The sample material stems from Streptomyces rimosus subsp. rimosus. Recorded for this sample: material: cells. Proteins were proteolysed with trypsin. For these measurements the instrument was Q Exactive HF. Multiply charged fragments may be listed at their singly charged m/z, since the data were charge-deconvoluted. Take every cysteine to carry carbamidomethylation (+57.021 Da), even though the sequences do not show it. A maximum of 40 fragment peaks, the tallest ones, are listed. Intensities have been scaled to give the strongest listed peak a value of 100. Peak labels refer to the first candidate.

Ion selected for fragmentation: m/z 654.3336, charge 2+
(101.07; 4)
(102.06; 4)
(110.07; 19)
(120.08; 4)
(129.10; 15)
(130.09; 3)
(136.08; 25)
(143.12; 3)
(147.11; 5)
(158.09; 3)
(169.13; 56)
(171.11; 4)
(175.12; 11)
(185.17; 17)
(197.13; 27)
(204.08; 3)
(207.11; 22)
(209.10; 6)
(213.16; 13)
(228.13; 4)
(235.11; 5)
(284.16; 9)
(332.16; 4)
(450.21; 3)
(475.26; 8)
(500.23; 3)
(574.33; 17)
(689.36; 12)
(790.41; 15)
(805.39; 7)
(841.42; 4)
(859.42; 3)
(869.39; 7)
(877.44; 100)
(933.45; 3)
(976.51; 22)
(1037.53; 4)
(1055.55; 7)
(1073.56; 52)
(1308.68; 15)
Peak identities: 175.12 y1, 475.26 y4, 574.33 y5, 689.36 y6, 790.41 y7, 877.44 y8, 976.51 y9, 1073.56 y10, 235.11 b2, 332.16 b3, 158.09 y1-17, 859.42 y8-18, 1055.55 y10-18, 207.11 a2, 169.13 int PV-28, 197.13 int PV, 284.16 int PVS, 500.23 int PVSTD, 136.08 immonium Y
Top candidate: AYPVSTDVSNVR
Probability: 0.99
Modifications: none; Chemical formula: C56H90N16O20; Monoisotopic mass: 1306.6517 Da; Precursor mass error: +0.7 ppm; Matched intensity: 73%; Backbone bonds with an ion: 8 of 11; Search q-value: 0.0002; From protein: Abasic site processing protein (yedK, A0ABY3YZ09); Observed mass: 1306.653 Da